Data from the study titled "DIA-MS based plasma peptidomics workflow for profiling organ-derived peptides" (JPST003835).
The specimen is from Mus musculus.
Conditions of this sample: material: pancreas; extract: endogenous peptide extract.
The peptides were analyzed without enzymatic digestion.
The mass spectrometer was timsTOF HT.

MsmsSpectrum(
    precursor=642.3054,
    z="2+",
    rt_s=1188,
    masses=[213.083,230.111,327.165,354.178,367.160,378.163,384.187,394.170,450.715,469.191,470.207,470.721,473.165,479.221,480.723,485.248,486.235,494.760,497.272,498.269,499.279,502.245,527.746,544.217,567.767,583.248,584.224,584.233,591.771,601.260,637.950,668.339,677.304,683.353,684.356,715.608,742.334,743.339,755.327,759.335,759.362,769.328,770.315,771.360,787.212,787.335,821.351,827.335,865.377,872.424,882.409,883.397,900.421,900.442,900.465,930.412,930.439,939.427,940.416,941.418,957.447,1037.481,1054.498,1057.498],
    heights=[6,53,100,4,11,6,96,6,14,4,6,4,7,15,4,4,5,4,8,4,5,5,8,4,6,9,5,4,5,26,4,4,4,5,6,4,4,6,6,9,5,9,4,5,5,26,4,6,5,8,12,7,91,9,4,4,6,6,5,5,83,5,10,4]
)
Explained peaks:
y2: 230.111
y3: 327.165
y4: 384.187
y5: 497.272
y6: 683.353
b4: 486.235
b5: 601.260
b6: 787.335
b6++: 394.170
b7: 900.421
b7++: 450.715
b8: 957.447
b8++: 479.221
b9: 1054.498
b9++: 527.746
y2-NH3: 213.083
y4-NH3: 367.160
b3-H2O: 354.178
b5-H2O: 583.248
b5-NH3: 584.233
b6-H2O: 769.328
b6-NH3: 770.315
b7-H2O: 882.409
b7-NH3: 883.397
b8-H2O: 939.427
b8-NH3: 940.416
b8-NH3++: 470.721
b9-NH3: 1037.481
b10-NH3++: 567.767
a7: 872.424
DQND internal: 473.165
QNDW internal: 544.217
b8-NH3 isotope: 941.418
Rank 1: KDQNDWIGPPN [very high, 99%]
Calculated mass: 1282.5942 Da | Precursor error: +1.6 ppm | Bonds covered: 6 of 10 | Observed mass: 1282.596 Da | Residues the ladder does not order: K1-N4, P10-N11